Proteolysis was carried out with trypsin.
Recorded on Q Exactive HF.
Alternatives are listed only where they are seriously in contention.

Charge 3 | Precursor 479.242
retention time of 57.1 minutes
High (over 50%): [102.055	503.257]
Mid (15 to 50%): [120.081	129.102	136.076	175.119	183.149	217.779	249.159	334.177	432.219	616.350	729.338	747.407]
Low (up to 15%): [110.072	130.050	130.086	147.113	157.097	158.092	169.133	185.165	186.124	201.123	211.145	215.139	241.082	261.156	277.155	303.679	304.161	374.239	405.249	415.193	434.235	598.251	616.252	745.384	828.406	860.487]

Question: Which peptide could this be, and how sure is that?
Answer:
1) IYGVEEEIAQER	near certain, 99%

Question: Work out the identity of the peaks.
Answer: y4+ (503.257) | immonium E (102.055) | GV-CO internal (129.102) | immonium Y (136.076) | y3+ (432.219) | y1+ (175.119) | a2+ (249.159) | b3+ (334.177) | y3-NH3+ (415.193) | b2+ (277.155) | y6+ (745.384) | GV internal (157.097) | y1-NH3+ (158.092) | y2+ (304.161)

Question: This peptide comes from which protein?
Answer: ABC transporter ATP-binding protein (IGS65_003035, A0AAX1K418), residues 101 to 112.

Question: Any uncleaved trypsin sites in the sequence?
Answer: None were missed.

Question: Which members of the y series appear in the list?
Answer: y1, y2, y3, y4 and y6.

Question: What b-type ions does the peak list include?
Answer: b2 and b3.